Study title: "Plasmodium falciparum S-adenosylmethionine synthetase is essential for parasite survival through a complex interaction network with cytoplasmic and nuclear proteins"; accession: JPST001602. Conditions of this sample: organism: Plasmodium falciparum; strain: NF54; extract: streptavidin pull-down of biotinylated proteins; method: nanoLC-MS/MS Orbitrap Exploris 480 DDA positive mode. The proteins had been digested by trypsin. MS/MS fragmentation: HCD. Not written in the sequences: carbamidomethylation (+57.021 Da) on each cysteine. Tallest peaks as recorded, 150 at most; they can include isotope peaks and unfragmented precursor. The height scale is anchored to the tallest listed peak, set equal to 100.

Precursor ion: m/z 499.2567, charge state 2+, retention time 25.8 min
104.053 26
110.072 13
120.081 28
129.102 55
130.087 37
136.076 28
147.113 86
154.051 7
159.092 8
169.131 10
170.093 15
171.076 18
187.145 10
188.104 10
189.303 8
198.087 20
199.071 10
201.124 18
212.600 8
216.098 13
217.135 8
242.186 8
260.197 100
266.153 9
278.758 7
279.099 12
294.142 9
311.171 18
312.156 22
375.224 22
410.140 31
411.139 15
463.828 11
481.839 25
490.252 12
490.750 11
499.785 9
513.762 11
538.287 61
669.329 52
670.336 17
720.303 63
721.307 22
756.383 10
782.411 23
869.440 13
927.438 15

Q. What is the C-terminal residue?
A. K (lysine).

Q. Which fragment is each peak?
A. 104.053 is Imm-M, 129.102 is y1-18, 130.087 is y1-17, 136.076 is Imm-Y, 147.113 is y1, 188.104 is a2, 198.087 is b2-18, 199.071 is b2-17, 201.124 is int SL, 216.098 is b2, 242.186 is y2-18, 260.197 is y2, 279.099 is int YD, 311.171 is b3-18, 312.156 is b3-17, 375.224 is y3, 410.140 is int MYD, 490.252 is parent-18(2+), 490.750 is parent-18(2+)+i, 538.287 is y4, 669.329 is y5, 670.336 is y5+i, 720.303 is b6-18, 721.307 is b6-18+i, 782.411 is y6, 869.440 is y7

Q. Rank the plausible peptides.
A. QSLMYDIK
Confidence: 99%